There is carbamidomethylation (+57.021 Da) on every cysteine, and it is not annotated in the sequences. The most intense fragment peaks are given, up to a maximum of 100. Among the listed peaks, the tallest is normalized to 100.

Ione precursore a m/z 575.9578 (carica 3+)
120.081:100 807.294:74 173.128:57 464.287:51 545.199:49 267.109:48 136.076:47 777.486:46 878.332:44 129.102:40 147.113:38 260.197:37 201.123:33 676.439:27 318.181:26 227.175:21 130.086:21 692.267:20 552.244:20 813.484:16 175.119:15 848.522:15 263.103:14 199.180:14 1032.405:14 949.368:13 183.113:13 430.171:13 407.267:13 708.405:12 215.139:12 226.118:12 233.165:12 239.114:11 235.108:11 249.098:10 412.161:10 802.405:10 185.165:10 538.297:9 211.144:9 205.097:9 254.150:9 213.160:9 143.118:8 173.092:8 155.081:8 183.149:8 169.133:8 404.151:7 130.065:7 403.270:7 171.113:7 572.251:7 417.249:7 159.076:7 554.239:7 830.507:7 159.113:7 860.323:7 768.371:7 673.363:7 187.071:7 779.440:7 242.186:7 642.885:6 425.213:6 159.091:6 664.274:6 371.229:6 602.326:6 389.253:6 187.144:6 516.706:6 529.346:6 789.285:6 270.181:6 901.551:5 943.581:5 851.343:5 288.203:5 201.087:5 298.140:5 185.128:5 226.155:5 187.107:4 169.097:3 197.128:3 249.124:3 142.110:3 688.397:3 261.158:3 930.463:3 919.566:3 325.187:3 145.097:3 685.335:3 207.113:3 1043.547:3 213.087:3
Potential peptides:
1) HQ(+0.98)YDFDAATVIGFLK - very strong
Source protein: Xylose isomerase (xylA2, L7VN56); Protein positions: 242-256; Species: Thermoclostridium stercorarium; Order taken from the database: H1-Q2, V10-I11
Fragment ions: 147.113 y(1); 260.197 y(2); 407.267 y(3); 464.287 y(4); 676.439 y(6); 777.486 y(7); 848.522 y(8); 919.566 y(9); 267.109 b(2); 430.171 b(3); 545.199 b(4); 692.267 b(5); 807.294 b(6); 404.151 b(6) 2+; 878.332 b(7); 949.368 b(8); 129.102 y(1)-H2O; 130.086 y(1)-NH3; 242.186 y(2)-H2O; 389.253 y(3)-H2O; 830.507 y(8)-H2O; 901.551 y(9)-H2O; 249.098 b(2)-H2O; 412.161 b(3)-H2O; 789.285 b(6)-H2O; 860.323 b(7)-H2O; 1032.405 b(9)-H2O; 516.706 b(9)-H2O 2+; 239.114 a(2); 664.274 a(5); 143.118 int IG-CO; 145.097 int AT-CO; 155.081 int AT-H2O; 159.076 int DA-CO; 171.113 int IG; 173.092 int AT; 173.128 int TV-CO; 183.113 int TV-H2O; 185.165 int VI-CO; 187.071 int DA; 201.123 int TV; 205.097 int GF; 213.160 int VI; 233.165 int FL-CO; 235.108 int DF-CO; 261.158 int FL; 263.103 int DF; 270.181 int VIG; 318.181 int IGF; 371.229 int TVIG; 417.249 int VIGF; 120.081 imm(F); 136.076 imm(Y)

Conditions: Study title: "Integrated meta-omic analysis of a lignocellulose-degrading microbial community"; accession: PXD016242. Sample details: organism: SEM1b microbial consortium (Ruminiclostridium thermocellum, Coprothermobacter proteolyticus, Methanothermobacter thermautotrophicus and others); material: cells from culture; medium: spruce cellulose medium; time: 23 h. The protease here was trypsin. The peptide ions were fragmented by HCD; the mass spectrometer was Q Exactive.